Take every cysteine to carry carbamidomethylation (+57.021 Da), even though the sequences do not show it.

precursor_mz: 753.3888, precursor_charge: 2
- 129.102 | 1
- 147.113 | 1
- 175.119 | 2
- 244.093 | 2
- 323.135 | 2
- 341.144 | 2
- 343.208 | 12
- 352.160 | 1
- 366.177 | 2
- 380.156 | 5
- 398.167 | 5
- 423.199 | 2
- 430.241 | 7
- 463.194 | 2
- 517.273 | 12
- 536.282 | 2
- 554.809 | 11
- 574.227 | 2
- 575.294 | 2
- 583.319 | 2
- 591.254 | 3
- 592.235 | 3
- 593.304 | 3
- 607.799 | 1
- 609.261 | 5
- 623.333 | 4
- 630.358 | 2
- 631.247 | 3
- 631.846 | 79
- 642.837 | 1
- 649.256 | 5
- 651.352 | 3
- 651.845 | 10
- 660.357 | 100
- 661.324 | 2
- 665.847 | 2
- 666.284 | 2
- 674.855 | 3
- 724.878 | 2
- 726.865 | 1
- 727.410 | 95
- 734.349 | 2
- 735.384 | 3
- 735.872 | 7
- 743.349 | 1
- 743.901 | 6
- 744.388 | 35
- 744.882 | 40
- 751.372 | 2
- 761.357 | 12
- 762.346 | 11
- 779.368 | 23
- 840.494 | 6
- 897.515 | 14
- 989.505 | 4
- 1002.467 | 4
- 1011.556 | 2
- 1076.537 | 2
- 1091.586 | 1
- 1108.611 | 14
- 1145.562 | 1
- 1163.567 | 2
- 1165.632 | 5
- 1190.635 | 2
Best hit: GEGPGPNGLPISSPAR (99%)
Modified residues: none | Error: -0.2 ppm | Matched intensity: 92% | Bonds covered: 14 of 15 | Measured neutral mass: 1504.763 Da | Order not shown by the fragments: P14-A15
Peak assignments:
660.357 → y14(2+)
727.410 → y7
631.846 → y13(2+)
744.882 → parent-NH3(2+)
744.388 → parent-H2O(2+)
779.368 → b9
897.515 → y9
1108.611 → y11
761.357 → b9-H2O
517.273 → y5
343.208 → y3
554.809 → y11(2+)
762.346 → b9-NH3
651.845 → y14-NH3(2+)
430.241 → y4
840.494 → y8
398.167 → b5
1165.632 → y12
649.256 → b8-NH3
380.156 → b5-H2O
609.261 → b7
623.333 → y13-NH3(2+)
989.505 → b11
651.352 → y14-H2O(2+)
591.254 → b7-H2O
592.235 → b7-NH3
1163.567 → b13
536.282 → internal PGPNGL
175.119 → y1
323.135 → b4-H2O
751.372 → a9
666.284 → b8
1011.556 → y10
583.319 → y12(2+)
244.093 → b3
1076.537 → b12
630.358 → y6
341.144 → b4
724.878 → y15(2+)
423.199 → internal PGPNG
366.177 → internal PGPN
1091.586 → y11-NH3
1145.562 → b13-H2O

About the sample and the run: Recorded for this sample: run type: standard. Precursors were fragmented using HCD. The peptides are synthetic standards.